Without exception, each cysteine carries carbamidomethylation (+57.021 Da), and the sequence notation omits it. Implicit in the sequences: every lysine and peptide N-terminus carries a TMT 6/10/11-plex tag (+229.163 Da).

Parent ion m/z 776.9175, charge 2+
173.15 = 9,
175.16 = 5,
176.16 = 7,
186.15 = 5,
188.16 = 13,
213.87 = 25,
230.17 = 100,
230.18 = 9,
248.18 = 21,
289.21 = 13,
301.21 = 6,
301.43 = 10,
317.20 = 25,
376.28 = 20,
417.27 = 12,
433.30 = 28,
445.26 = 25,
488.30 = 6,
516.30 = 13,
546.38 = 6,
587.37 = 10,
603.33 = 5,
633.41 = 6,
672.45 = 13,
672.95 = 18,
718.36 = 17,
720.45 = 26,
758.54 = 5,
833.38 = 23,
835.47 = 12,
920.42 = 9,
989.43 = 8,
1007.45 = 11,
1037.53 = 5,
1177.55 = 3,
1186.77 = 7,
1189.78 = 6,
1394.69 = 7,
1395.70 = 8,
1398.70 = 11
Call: SQASDDSSLGK (confident, 99%)
Molecular formula: C58[13C]8H111N15[15N]2O25; Theoretical neutral mass: 1551.8146 Da; Mass error: +3.8 ppm; Bond coverage: 10 of 10; Protein's organism: Mus musculus; Neutral mass: 1551.820 Da; Order not fixed by the main ion series: none
Interpreted peaks:
173.15 = 9 = n/a,
175.16 = 5 = n/a,
176.16 = 7 = n/a,
186.15 = 5 = n/a,
188.16 = 13 = n/a,
213.87 = 25 = n/a,
230.17 = 100 = whole tag,
230.18 = 9 = n/a,
248.18 = 21 = n/a,
289.21 = 13 = a1,
301.21 = 6 = n/a,
301.43 = 10 = n/a,
317.20 = 25 = b1,
376.28 = 20 = y1,
417.27 = 12 = a2,
433.30 = 28 = y2,
445.26 = 25 = b2,
488.30 = 6 = a3,
516.30 = 13 = b3,
546.38 = 6 = y3,
587.37 = 10 = n/a,
603.33 = 5 = b4,
633.41 = 6 = y4,
672.45 = 13 = n/a,
672.95 = 18 = n/a,
718.36 = 17 = b5,
720.45 = 26 = y5,
758.54 = 5 = n/a,
833.38 = 23 = b6,
835.47 = 12 = y6,
920.42 = 9 = b7,
989.43 = 8 = b8-H2O,
1007.45 = 11 = b8,
1037.53 = 5 = y8,
1177.55 = 3 = b10,
1186.77 = 7 = n/a,
1189.78 = 6 = n/a,
1394.69 = 7 = n/a,
1395.70 = 8 = n/a,
1398.70 = 11 = n/a

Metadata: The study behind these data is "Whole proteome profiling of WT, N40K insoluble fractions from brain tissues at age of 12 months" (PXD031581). The sample was sourced from Mus musculus. Experimental condition: run type: fraction series; material: hippocampus; time: 12 months of age; extract: RIPA-insoluble fraction (8 M urea, 2% SDS); tmt mix: wild type and N40K transgenic; fraction: 28. Digestion protease: trypsin. The mass spectrometer used was Q Exactive HF, with HCD as the fragmentation method.